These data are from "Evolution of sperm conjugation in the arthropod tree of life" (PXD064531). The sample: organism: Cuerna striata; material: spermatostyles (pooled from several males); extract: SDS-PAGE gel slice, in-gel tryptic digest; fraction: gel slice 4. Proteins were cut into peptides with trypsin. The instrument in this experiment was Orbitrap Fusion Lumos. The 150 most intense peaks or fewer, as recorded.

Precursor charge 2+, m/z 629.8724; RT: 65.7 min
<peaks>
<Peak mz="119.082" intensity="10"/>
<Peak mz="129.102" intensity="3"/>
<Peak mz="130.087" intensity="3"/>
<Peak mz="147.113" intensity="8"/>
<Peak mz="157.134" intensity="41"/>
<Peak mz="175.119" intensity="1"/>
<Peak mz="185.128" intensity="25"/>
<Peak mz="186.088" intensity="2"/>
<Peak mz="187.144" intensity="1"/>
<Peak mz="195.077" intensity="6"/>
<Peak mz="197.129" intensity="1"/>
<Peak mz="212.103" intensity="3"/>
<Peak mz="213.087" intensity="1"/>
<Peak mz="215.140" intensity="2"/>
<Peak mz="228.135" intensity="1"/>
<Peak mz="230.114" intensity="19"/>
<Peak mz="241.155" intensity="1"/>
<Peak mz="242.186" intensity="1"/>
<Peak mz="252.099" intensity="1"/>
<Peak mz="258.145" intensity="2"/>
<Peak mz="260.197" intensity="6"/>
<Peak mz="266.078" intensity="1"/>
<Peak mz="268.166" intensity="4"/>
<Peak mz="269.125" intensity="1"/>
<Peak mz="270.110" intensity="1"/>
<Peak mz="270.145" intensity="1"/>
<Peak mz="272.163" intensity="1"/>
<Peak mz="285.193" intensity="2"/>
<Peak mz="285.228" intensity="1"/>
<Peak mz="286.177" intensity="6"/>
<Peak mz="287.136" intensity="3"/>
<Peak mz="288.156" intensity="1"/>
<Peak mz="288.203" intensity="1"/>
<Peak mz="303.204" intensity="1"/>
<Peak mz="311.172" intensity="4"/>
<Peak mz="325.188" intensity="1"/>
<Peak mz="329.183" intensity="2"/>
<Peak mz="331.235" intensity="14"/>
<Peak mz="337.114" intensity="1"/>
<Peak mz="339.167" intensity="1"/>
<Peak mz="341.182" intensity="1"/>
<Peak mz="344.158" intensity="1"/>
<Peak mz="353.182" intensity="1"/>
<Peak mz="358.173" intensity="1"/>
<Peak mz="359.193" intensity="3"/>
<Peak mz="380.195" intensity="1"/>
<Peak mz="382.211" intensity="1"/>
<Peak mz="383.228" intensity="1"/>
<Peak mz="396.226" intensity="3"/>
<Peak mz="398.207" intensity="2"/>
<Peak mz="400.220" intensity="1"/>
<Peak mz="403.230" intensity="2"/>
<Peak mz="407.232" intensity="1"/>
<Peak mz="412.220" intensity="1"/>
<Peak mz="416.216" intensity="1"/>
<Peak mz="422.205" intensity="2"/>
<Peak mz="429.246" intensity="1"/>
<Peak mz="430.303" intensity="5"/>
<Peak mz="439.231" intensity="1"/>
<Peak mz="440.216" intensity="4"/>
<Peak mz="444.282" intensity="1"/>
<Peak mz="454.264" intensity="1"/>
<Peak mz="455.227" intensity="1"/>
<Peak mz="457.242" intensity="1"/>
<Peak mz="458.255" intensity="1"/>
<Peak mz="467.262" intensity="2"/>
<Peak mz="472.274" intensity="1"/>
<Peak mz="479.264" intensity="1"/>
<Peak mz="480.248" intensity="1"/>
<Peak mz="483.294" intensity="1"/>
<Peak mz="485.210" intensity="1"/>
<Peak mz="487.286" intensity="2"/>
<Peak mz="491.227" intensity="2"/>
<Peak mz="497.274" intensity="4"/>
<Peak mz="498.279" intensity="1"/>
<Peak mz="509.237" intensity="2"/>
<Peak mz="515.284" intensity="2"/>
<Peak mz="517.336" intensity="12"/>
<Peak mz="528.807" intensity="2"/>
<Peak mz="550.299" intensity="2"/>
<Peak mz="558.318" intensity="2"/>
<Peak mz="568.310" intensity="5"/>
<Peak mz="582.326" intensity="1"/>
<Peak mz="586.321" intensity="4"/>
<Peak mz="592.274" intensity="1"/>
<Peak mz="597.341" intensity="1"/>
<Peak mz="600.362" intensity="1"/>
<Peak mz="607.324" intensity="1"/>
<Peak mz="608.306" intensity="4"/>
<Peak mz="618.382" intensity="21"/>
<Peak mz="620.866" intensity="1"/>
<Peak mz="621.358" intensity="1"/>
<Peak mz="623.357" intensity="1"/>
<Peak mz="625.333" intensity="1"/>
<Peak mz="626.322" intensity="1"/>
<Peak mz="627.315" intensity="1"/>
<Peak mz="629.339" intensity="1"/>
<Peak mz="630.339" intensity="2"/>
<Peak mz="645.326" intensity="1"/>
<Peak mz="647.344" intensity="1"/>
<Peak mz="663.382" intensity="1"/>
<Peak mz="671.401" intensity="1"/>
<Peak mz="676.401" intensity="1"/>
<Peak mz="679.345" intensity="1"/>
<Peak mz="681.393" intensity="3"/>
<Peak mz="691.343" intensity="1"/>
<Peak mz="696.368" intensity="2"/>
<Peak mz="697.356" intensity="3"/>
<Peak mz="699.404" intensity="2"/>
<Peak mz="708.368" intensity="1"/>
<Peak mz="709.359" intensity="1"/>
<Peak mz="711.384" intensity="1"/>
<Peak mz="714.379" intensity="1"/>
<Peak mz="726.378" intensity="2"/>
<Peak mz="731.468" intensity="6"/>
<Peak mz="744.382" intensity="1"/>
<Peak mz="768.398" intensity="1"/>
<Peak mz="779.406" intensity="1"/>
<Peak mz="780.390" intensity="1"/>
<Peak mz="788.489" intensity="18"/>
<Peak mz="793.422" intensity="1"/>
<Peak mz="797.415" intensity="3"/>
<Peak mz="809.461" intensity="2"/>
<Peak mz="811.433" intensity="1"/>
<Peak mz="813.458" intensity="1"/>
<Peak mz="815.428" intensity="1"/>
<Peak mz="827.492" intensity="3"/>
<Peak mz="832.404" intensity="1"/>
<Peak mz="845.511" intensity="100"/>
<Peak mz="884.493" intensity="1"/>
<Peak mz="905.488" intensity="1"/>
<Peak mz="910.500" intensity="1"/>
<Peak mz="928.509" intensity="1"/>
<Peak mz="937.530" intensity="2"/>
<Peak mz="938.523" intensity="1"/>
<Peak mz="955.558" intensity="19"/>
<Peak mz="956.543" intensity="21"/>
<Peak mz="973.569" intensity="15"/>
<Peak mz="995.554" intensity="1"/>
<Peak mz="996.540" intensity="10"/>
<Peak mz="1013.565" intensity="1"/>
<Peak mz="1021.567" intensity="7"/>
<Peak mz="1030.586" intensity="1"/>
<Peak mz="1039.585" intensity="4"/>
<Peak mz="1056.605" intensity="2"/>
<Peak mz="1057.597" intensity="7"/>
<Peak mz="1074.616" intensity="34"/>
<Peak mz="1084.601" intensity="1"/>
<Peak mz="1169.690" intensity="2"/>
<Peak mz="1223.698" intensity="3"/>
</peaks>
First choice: AITQGGLTSVALK
Reliability: near certain
Monoisotopic mass: 1257.7293 Da | Matched intensity: 72% | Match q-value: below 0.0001 | Observed mass: 1257.730 Da
Ions assigned: {"129.102": "y1-H2O", "130.087": "y1-NH3", "147.113": "y1", "157.134": "a2", "185.128": "b2", "186.088": "int(QG)", "187.144": "int(IT-CO)", "197.129": "int(IT-H2O)", "212.103": "int(TQ-H2O)", "215.140": "int(IT)", "228.135": "int(GGL)", "230.114": "int(TQ)", "242.186": "y2-H2O", "258.145": "int(SVA)", "260.197": "y2", "268.166": "b3-H2O", "269.125": "int(TQG-H2O)", "270.145": "int(TSV-H2O)", "272.163": "int(GLT)", "286.177": "b3", "287.136": "int(TQG)", "288.156": "int(TSV)", "329.183": "int(GGLT)", "331.235": "y3", "344.158": "int(TQGG)", "359.193": "int(GLTS)", "396.226": "b4-H2O", "400.220": "int(ITQG)", "430.303": "y4", "487.286": "y10(2+)", "517.336": "y5", "528.807": "y11-H2O(2+)", "618.382": "y6", "620.866": "precursor-H2O(2+)", "621.358": "precursor-NH3(2+)", "623.357": "b7-H2O", "731.468": "y7", "788.489": "y8", "811.433": "b9-H2O", "827.492": "y9-H2O", "845.511": "y9", "910.500": "b10-H2O", "928.509": "b10", "955.558": "y10-H2O", "956.543": "y10-NH3", "973.569": "y10", "1056.605": "y11-H2O", "1057.597": "y11-NH3", "1074.616": "y11", "1169.690": "y12-H2O"}